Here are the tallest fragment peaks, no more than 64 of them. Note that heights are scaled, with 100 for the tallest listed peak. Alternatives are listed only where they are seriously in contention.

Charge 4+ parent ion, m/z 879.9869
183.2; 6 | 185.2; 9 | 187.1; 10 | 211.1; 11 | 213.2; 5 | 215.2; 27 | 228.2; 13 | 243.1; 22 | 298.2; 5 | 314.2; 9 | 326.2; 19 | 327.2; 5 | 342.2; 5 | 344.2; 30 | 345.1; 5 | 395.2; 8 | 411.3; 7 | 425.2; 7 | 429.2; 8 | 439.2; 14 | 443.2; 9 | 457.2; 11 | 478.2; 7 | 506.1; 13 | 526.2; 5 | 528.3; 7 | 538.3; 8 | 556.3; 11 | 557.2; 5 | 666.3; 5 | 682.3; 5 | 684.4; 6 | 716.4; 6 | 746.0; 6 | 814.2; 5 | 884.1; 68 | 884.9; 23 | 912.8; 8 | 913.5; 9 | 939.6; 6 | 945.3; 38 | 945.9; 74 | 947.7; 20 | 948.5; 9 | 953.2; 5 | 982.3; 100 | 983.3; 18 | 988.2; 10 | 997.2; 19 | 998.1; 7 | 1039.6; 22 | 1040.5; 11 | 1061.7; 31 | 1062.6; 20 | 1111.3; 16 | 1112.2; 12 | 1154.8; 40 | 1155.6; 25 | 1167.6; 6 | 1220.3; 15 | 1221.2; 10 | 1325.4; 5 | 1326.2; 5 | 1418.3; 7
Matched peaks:
y8: 716.4
y11: 1039.6
y12: 1167.6
y14++: 746.0
y17++: 947.7
y18++: 997.2
y19++: 1061.7
y20++: 1111.3
y21++: 1154.8
y22++: 1220.3
y24++: 1325.4
y24+++: 884.1
y26+++: 945.3
b2: 243.1
b3: 344.2
b4: 457.2
b5: 556.3
b6: 684.4
b3-H2O: 326.2
b4-H2O: 439.2
b5-H2O: 538.3
b6-H2O: 666.3
a2: 215.2
a4: 429.2
a5: 528.3
y18-H2O++ or y27+++: 988.2
y11 13C: 1040.5
Potential peptides:
1. LETLVQPSPLMSVEVFQQHWKPLLAAAVSGLK 99%
Error: -0.8 ppm; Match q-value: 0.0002; From protein: Telomere-associated protein RIF1 (Rif1, Q9XZ34); Protein's organism: Drosophila melanogaster

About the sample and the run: Organisms in this study: Drosophila melanogaster and Homo sapiens. Digest: trypsin. Instrument for these spectra: Orbitrap Fusion. Fragment masses are of low resolution, good to about 0.5 m/z.